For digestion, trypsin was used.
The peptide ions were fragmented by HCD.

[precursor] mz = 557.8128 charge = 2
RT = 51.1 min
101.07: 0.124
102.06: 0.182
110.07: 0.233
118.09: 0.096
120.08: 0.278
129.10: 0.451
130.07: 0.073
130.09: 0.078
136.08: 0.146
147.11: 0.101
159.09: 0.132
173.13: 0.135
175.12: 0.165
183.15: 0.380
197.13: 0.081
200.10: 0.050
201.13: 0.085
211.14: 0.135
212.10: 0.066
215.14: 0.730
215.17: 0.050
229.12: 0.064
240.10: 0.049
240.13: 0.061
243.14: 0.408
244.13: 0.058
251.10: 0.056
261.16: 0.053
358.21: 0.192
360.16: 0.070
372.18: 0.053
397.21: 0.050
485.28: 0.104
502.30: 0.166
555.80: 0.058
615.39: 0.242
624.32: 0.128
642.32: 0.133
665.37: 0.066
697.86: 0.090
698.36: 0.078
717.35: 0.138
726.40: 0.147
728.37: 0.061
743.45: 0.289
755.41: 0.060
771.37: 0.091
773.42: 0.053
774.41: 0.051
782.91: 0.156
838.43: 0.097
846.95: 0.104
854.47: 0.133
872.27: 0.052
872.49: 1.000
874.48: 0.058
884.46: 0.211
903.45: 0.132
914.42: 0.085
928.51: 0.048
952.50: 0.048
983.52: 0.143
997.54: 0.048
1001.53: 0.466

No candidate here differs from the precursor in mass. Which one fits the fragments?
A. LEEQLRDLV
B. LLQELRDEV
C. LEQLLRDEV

The answer is A. Compare the matched b and y ions: 10 for A, 3 for B and 5 for C.

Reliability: 99%
Ion assignments: y1 = 118.09, y4 = 502.30, y5 = 615.39, y6 = 743.45, y7 = 872.49, y8 = 1001.53, b2 = 243.14, b3 = 372.18, b7 = 884.46, b8 = 997.54, y4-NH3 = 485.28, y7-H2O = 854.47, y8-H2O = 983.52, a2 = 215.14, int DL-CO = 201.13, int DL = 229.12, imm Q = 101.07, imm E = 102.06